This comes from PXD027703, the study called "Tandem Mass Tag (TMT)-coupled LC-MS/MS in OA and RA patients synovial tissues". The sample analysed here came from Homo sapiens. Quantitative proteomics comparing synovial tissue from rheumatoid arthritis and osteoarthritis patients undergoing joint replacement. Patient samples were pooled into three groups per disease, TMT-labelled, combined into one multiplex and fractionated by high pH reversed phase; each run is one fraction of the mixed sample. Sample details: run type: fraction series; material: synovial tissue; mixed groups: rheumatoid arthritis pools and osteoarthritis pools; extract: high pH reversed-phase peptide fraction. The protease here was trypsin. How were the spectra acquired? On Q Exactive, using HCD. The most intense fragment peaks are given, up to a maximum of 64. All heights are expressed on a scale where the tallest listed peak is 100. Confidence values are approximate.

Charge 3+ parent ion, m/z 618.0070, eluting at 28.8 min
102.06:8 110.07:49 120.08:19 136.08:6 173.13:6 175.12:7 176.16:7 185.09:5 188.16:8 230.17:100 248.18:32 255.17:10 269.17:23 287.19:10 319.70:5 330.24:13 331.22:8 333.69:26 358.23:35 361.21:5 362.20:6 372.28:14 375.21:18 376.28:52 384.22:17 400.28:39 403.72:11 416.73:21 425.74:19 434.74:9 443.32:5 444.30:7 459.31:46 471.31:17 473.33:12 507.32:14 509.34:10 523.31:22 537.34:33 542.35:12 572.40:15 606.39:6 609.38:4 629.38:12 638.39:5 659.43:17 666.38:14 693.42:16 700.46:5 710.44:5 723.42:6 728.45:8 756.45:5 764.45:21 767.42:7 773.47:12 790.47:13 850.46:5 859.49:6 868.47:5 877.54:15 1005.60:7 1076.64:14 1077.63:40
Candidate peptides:
1) [TMT6plex]-GIHETTFNSIM[Oxidation]K[TMT6plex], probability 99%
Molecular formula: C76[13C]8H136N18[15N]2O24S | Theoretical neutral mass: 1850.9966 Da | Precursor mass error: +1.4 ppm | Cleavage: one end was not made by the enzyme
Peak identities: {"Imm-E": 102.06, "Imm-H": 110.07, "Imm-F": 120.08, "intact tag": 230.17, "b(3)²⁺": 269.17, "b(1)": 287.19, "b(4)²⁺": 333.69, "a(2)": 372.28, "b(5)-H2O²⁺": 375.21, "y(1)": 376.28, "b(5)²⁺": 384.22, "b(2)": 400.28, "b(6)-H2O²⁺": 425.74, "b(6)²⁺": 434.74, "y(2)-CH4SO": 459.31, "a(3)": 509.34, "y(2)": 523.31, "b(3)": 537.34, "y(3)-CH4SO": 572.40, "y(4)-CH4SO": 659.43, "b(4)": 666.38, "b(5)": 767.42, "y(5)-CH4SO": 773.47, "b(6)-H2O": 850.46, "b(6)": 868.47}